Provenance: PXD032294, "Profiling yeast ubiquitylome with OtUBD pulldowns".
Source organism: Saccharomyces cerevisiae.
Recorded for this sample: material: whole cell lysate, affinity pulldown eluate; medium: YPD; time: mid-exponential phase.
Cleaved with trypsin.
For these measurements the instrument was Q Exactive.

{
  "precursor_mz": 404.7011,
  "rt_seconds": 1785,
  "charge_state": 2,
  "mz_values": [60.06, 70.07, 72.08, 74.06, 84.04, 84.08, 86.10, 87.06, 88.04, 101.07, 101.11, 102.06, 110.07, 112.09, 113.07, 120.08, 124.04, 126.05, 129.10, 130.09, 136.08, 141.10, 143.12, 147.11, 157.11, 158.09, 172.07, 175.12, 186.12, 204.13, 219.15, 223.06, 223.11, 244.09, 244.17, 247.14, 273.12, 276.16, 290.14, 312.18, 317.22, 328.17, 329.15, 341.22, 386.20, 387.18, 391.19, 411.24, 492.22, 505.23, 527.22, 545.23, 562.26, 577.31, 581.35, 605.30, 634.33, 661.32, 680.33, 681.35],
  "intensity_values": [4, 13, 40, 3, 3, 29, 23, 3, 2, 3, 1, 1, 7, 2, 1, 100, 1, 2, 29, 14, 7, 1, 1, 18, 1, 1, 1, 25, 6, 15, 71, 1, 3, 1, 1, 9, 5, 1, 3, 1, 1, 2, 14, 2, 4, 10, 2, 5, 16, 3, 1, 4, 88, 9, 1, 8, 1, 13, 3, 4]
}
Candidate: FVGNTDR [secure, 99%]
Chemical formula: C34H53N11O12 | Calculated monoisotopic mass: 807.3875 Da | Precursor mass error: +0.2 ppm | Explained intensity: 58% | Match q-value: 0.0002 | Taxon: Saccharomyces cerevisiae | Residues whose order the peaks leave open: none
Fragment assignments:
72.08  imm(V)
74.06  imm(T)
87.06  imm(N)
88.04  imm(D)
112.09  imm(R-NH3)
120.08  imm(F)
157.11  y1-H2O
158.09  y1-NH3
172.07  GN internal
175.12  y1
219.15  a2
247.14  b2
273.12  y2-NH3
290.14  y2
391.19  y3
505.23  y4
545.23  y5-NH3
562.26  y5
661.32  y6